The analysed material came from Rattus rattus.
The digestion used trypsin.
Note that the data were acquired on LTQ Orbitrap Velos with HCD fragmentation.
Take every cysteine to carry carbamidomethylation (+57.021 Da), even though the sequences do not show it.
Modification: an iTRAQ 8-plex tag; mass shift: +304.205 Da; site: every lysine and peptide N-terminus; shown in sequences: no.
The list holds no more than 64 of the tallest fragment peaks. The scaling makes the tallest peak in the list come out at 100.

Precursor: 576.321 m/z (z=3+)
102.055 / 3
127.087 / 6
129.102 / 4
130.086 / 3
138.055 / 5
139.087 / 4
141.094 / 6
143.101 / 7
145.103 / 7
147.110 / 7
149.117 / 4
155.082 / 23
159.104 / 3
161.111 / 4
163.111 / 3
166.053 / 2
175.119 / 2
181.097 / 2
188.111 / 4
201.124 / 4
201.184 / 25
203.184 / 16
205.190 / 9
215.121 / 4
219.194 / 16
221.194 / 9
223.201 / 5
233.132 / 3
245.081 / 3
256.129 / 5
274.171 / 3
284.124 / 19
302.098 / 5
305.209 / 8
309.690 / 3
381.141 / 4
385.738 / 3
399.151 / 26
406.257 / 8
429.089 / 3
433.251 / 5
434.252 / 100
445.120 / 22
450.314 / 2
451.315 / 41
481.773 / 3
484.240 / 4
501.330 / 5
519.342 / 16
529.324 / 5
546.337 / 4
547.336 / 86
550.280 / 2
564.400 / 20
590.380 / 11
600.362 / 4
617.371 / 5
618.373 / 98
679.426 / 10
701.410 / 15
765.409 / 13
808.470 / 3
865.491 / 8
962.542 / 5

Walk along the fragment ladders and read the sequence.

The precursor is at m/z 576.321, its charge is 3+, and its neutral mass is 1725.941 Da.

y series (read from the C-terminus; start 19.018, water plus a proton):
y1 451.315: +432.297 = K(+304.21)
y2 564.400: +113.085 = L/I
y3 679.426: +115.026 = D
y4 808.470: +129.044 = E
y5 865.491: +57.021 = G
y6 962.542: +97.051 = P
MH+ minus the last y ion: 764.41 = a gap of unknown composition

b ladder from the N-terminus, baseline proton = 1.007:
b1 434.252: +433.245 = E with the terminal +304.21
b2 547.336: +113.084 = L/I
b3 618.373: +71.037 = A
b4 765.409: +147.036 = M(+15.99)

The peptide in the match is ELAM(ox)PGEDLK, at 1725.943 Da by calculation. The masses do not tell L from I, so that choice is not read from the ladders.

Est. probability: 99%
Matched peaks: 434.25 -> b1, 618.37 -> b3, 547.34 -> b2, 451.32 -> y1, 399.15 -> internal PGED, 155.08 -> internal PG, 564.40 -> y2, 284.12 -> internal PGE, 519.34 -> a2, 701.41 -> b4-CH4SO, 765.41 -> b4, 590.38 -> a3, 679.43 -> y3, 406.26 -> a1, 865.49 -> y5, 305.21 -> whole tag, 127.09 -> internal PG-CO, 962.54 -> y6, 529.32 -> b2-H2O, 433.25 -> y5++, 302.10 -> internal GED, 600.36 -> b3-H2O, 481.77 -> y6++, 102.06 -> imm E, 245.08 -> internal ED, 808.47 -> y4